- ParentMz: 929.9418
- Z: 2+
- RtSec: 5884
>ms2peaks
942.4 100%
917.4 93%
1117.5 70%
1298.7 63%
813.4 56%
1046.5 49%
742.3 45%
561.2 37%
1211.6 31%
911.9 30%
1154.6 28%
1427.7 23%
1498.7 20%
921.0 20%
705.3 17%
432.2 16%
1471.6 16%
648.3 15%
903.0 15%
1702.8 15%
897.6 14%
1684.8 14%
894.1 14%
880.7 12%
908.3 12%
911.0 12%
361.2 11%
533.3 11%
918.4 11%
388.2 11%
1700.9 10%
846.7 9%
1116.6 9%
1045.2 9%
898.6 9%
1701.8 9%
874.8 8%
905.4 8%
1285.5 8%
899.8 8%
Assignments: 942.4 [y10]; 917.4 [b7]; 1117.5 [b9]; 1298.7 [y14]; 813.4 [y9]; 1046.5 [b8]; 742.3 [y8]; 561.2 [b3]; 1211.6 [y13]; 1154.6 [y12]; 1427.7 [y15]; 1498.7 [y16]; 921.0 [parent-H2O++]; 705.3 [b5]; 432.2 [b2]; 1471.6 [b13]; 648.3 [b4]; 1684.8 [b16]; 361.2 [b1]; 533.3 [a3]; 918.4 [b7 M+1]; 388.2 [y4]; 1285.5 [b11]
Peptide candidates:
  (tmt)-MAESGPDEAPAGEAAAR	0.99
PTMs: a TMT 6/10/11-plex tag on the N-terminus
Molecular formula: C73[13C]4H124N21[15N]O29S
Calculated mass: 1857.8730 Da
Mass error: -2.1 ppm
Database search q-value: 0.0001
Observed mass: 1857.869 Da

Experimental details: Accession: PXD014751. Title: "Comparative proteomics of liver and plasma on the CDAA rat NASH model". The analysed material came from Rattus norvegicus. Sample conditions: strain: Han Wistar (RjHan:WI); time: 12 weeks on diet; diet: CDAA and CSAA animals mixed in one TMT plex. The protein sample was treated with trypsin for digestion. Mass spectrometer: Orbitrap Fusion Lumos. Fragmentation method: CID. The fragment scans are low resolution (about ±0.5 m/z).